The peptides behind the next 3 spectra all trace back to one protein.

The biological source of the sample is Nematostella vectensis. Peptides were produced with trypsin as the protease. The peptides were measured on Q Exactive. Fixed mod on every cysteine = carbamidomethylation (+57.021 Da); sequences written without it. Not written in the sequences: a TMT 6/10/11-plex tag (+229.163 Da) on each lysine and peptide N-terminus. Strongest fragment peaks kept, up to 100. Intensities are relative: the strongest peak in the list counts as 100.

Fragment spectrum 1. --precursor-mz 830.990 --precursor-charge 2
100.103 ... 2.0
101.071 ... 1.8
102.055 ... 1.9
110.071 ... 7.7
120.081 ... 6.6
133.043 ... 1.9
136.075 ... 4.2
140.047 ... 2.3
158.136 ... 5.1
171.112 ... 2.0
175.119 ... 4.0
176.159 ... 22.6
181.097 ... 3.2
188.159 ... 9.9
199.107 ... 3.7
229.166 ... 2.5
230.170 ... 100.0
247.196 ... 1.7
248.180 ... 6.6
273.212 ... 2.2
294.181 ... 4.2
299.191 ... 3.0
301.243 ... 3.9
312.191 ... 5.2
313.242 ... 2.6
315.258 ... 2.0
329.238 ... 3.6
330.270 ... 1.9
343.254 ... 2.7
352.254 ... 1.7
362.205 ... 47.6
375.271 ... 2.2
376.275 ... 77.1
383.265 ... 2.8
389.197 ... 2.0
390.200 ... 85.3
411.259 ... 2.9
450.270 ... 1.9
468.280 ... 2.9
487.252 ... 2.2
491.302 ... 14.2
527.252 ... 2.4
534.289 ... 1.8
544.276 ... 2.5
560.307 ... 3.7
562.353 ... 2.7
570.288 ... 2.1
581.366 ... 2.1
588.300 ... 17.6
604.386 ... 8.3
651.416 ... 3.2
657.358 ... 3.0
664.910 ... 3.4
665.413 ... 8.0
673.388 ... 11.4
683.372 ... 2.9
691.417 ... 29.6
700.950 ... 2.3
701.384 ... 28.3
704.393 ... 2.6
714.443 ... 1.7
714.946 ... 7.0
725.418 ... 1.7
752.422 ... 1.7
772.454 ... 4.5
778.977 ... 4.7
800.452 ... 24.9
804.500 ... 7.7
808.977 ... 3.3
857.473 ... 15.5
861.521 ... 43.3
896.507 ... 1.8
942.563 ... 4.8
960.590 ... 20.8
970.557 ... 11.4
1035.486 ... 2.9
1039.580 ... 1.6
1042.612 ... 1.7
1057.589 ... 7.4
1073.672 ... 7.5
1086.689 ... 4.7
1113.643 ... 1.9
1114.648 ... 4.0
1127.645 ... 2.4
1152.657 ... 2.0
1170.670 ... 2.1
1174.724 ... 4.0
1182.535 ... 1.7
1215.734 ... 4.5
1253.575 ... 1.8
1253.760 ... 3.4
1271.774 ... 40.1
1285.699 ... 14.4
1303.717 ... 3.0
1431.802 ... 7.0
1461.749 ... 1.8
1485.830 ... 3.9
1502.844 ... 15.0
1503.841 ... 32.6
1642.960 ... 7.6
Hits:
#1 CPTLVGISLDK, very high, 99%
Peak annotations:
| m/z | ion |
|---|---|
| 376.275 | y1 |
| 491.302 | y2 |
| 604.386 | y3 |
| 691.417 | y4 |
| 804.500 | y5 |
| 861.521 | y6 |
| 960.590 | y7 |
| 1073.672 | y8 |
| 1174.724 | y9 |
| 1271.774 | y10 |
| 390.200 | b1 |
| 487.252 | b2 |
| 588.300 | b3 |
| 701.384 | b4 |
| 800.452 | b5 |
| 857.473 | b6 |
| 970.557 | b7 |
| 1057.589 | b8 |
| 1170.670 | b9 |
| 1285.699 | b10 |
| 1253.760 | y10-H2O |
| 570.288 | b3-H2O |
| 683.372 | b4-H2O |
| 1039.580 | b8-H2O |
| 1152.657 | b9-H2O |
| 362.205 | a1 |
| 560.307 | a3 |
| 673.388 | a4 |
| 772.454 | a5 |
| 942.563 | a7 |
| 171.112 | GI internal |
| 181.097 | PT-H2O internal |
| 199.107 | PT internal |
| 294.181 | PTL-H2O internal |
| 312.191 | PTL internal |
| 383.265 | LVGI internal |
| 411.259 | PTLV internal |
| 468.280 | PTLVG internal |
| 581.366 | PTLVGI internal |
| 133.043 | C(cam) immonium |
| 230.170 | whole tag |

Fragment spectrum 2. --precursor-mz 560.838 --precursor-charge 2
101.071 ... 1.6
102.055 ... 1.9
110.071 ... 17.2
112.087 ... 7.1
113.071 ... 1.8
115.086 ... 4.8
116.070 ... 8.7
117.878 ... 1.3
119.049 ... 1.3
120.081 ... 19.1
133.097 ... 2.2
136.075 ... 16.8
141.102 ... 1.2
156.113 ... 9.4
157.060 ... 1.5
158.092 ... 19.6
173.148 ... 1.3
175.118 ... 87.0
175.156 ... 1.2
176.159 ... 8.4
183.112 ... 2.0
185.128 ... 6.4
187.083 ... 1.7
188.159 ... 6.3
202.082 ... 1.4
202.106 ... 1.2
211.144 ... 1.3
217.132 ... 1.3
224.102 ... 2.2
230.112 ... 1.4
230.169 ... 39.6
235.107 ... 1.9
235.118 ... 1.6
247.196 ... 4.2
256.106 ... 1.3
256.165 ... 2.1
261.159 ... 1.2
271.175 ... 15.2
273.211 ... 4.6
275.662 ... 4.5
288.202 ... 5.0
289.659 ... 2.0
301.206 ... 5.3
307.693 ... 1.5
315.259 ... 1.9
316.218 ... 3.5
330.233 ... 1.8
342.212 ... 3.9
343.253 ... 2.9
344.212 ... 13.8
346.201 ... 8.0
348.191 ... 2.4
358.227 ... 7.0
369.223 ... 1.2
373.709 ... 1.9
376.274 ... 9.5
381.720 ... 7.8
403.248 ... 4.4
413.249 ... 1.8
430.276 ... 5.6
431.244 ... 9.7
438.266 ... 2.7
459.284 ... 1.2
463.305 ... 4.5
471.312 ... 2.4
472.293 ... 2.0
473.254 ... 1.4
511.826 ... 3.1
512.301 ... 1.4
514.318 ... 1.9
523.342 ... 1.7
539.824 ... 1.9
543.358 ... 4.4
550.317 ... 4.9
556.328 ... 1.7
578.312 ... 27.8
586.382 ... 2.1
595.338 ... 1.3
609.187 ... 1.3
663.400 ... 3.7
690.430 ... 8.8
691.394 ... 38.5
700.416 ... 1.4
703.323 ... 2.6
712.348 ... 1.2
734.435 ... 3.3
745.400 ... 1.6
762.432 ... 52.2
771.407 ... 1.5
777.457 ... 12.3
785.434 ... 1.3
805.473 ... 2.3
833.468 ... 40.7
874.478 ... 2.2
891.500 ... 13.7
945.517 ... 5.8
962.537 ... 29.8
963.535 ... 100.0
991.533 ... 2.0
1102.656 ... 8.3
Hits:
#1 NSFLAALR, very high, 99%
Peak annotations:
| m/z | ion |
|---|---|
| 175.118 | y1 |
| 288.202 | y2 |
| 430.276 | y4 |
| 543.358 | y5 |
| 690.430 | y6 |
| 777.457 | y7 |
| 344.212 | b1 |
| 431.244 | b2 |
| 578.312 | b3 |
| 691.394 | b4 |
| 762.432 | b5 |
| 833.468 | b6 |
| 158.092 | y1-NH3 |
| 271.175 | y2-NH3 |
| 342.212 | y3-NH3 |
| 413.249 | y4-NH3 |
| 745.400 | b5-NH3 |
| 316.218 | a1 |
| 403.248 | a2 |
| 550.317 | a3 |
| 663.400 | a4 |
| 734.435 | a5 |
| 805.473 | a6 |
| 185.128 | LA internal |
| 235.107 | SF internal |
| 256.165 | LAA internal |
| 261.159 | FL internal |
| 348.191 | SFL internal |
| 112.087 | R-NH3 immonium |
| 120.081 | F immonium |
| 230.169 | whole tag |

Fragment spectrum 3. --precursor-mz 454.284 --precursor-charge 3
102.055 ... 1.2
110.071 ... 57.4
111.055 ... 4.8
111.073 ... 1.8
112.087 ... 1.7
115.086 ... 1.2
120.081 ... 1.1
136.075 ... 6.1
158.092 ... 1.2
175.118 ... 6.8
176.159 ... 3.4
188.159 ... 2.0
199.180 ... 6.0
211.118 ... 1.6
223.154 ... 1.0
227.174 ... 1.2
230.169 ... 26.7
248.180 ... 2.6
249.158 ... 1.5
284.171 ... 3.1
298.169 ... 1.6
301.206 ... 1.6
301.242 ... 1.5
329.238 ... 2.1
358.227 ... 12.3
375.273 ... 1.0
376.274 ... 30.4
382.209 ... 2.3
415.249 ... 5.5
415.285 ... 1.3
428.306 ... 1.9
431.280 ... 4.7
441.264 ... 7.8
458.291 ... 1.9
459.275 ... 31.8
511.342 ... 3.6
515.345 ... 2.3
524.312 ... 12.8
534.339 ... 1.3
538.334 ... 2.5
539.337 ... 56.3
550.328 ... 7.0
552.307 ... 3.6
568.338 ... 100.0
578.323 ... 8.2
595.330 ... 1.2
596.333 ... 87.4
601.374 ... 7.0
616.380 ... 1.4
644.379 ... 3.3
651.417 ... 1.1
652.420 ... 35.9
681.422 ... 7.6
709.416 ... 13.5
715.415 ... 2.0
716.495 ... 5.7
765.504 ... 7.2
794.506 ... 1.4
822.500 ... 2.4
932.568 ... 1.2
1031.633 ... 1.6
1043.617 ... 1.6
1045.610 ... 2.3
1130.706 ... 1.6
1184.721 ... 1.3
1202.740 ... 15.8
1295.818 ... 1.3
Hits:
#1 QTHLLYK, very high, 99%
Peak annotations:
| m/z | ion |
|---|---|
| 376.274 | y1 |
| 539.337 | y2 |
| 652.420 | y3 |
| 765.504 | y4 |
| 358.227 | b1 |
| 459.275 | b2 |
| 596.333 | b3 |
| 709.416 | b4 |
| 822.500 | b5 |
| 441.264 | b2-H2O |
| 578.323 | b3-H2O |
| 431.280 | a2 |
| 568.338 | a3 |
| 681.422 | a4 |
| 794.506 | a5 |
| 199.180 | LL-CO internal |
| 227.174 | LL internal |
| 110.071 | H immonium |
| 136.075 | Y immonium |
| 230.169 | whole tag |
| 111.073 | H immonium 13C |

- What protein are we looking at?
  CCR4-NOT transcription complex subunit 1 (NEMVEDRAFT_v1g90783, A7RRG5).